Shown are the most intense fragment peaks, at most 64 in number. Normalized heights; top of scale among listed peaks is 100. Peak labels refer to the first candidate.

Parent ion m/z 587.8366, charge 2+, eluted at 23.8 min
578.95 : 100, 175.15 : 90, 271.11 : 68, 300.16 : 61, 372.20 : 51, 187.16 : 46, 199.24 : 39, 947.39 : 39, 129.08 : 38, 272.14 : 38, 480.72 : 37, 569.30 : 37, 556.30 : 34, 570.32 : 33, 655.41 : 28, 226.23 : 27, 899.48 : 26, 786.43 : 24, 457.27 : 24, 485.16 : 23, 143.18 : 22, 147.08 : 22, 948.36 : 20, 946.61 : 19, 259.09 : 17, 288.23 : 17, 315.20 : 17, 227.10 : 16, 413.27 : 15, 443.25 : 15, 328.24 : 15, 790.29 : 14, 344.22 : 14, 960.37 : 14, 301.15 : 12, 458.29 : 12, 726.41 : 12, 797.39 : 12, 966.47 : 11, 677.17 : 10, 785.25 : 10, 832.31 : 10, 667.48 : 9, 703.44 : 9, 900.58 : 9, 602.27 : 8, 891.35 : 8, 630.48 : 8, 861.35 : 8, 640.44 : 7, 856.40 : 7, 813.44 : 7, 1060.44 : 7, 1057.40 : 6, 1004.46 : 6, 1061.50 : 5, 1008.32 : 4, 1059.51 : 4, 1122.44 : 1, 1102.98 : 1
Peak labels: 147.08 is y1 +K | 372.20 is y3 +PK | 443.25 is y4 +A | 556.30 is y5 +L | 655.41 is y6 +V | 328.24 is y6++ | 786.43 is y7 +M | 899.48 is y8 +I | 129.08 is y1-H2O | 259.09 is b2-NH3 | 602.27 is b5-NH3 | 578.95 is prec-H2O++ | 900.58 is y8 M+1
Match: QM[+15.9949]IMVLAPKK
P(correct): 0.90
Runners-up: QMIM[+15.9949]VLAPKK [0.05]
Positional isomers that this scan does not fully resolve.
Modifications: oxidation on M2
Molecular formula: C52H95N13O13S2
Calculated monoisotopic mass: 1173.6614 Da
Intensity explained: 30%
Cleavages seen: 7 of 9
Neutral mass: 1173.659 Da
Residues the ladder does not order: Q1-M2, P8-K9

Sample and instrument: The peptides come from proteins digested with trypsin. MS/MS on Orbitrap Fusion, fragmentation by HCD. Low-resolution MS/MS; allow 0.5 m/z on fragment masses.